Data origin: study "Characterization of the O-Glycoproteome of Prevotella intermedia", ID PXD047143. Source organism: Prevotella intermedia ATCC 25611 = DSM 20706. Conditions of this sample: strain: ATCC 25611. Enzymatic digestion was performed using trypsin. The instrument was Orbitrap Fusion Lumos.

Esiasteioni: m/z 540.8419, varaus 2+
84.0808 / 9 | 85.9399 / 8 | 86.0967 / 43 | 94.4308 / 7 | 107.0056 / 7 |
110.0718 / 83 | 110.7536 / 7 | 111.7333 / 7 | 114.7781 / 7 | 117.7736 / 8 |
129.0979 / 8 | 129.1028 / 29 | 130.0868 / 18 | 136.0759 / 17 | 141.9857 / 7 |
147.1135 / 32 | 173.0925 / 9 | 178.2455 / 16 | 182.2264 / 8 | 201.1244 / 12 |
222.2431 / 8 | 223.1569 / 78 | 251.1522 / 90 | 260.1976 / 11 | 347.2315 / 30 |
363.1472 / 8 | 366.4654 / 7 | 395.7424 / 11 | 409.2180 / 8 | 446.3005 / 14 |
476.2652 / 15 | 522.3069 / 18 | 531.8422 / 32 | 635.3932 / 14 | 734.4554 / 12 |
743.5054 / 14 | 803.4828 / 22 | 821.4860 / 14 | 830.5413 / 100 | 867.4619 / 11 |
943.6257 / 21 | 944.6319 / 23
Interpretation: HLSAILVSIK, probability 0.99
Molecular formula: C50H89N13O13 | Theoretical neutral mass: 1079.6703 Da | Mass error: -1.0 ppm | Matched intensity: 81% | Bonds covered: 9 of 9 | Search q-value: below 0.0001
Assignments: 84.08 = immonium K-NH3; 86.10 = immonium L/I; 110.07 = immonium H; 129.10 = y1-H2O; 130.09 = y1-NH3; 147.11 = y1; 201.12 = internal LS; 223.16 = a2; 251.15 = b2; 260.20 = y2; 347.23 = y3; 409.22 = b4; 446.30 = y4; 522.31 = b5; 531.84 = prec-H2O++; 635.39 = b6; 734.46 = b7; 743.51 = y7; 803.48 = b8-H2O; 821.49 = b8; 830.54 = y8; 943.63 = y9; 944.63 = y9 M+1